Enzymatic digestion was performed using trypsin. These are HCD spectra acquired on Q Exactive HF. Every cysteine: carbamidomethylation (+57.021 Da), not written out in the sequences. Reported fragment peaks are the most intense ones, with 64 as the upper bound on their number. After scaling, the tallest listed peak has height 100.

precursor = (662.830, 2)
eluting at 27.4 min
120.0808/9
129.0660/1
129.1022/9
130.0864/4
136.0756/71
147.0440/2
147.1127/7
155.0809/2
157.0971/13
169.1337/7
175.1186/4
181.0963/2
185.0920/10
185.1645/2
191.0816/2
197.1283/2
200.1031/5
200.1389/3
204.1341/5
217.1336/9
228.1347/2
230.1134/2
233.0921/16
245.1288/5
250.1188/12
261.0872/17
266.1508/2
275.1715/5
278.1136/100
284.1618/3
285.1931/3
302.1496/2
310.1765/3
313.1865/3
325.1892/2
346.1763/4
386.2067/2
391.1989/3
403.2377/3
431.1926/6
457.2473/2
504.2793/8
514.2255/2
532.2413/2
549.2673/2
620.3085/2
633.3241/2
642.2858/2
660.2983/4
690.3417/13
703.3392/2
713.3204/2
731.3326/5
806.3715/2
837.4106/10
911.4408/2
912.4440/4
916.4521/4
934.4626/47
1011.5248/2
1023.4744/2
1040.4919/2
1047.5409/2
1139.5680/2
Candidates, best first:
1. YNIPFGETQAGK 0.99
Mods: none; Monoisotopic mass: 1323.6459 Da; Share of listed intensity explained: 76%; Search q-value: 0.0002; Observed mass: 1323.645 Da; Order not shown by the fragments: Y1-N2, T8-Q9
Peak annotations: immonium F 120.0808, AG internal 129.0660, y1-18 129.1022, y1-17 130.0864, immonium Y 136.0756, y1 147.1127, QA internal 200.1031, NI-28 internal 200.1389, y2 204.1341, PF-28 internal 217.1336, NI internal 228.1347, TQ internal 230.1134, PF internal 245.1288, a2 250.1188, b2-17 261.0872, y3 275.1715, b2 278.1136, PFG internal 302.1496, NIP internal 325.1892, y4-17 386.2067, b3 391.1989, PFGE internal 431.1926, y5 504.2793, PFGET internal 532.2413, y6 633.3241, PFGETQ internal 660.2983, y7 690.3417, y8 837.4106, y9-18 916.4521, y9 934.4626, y10 1047.5409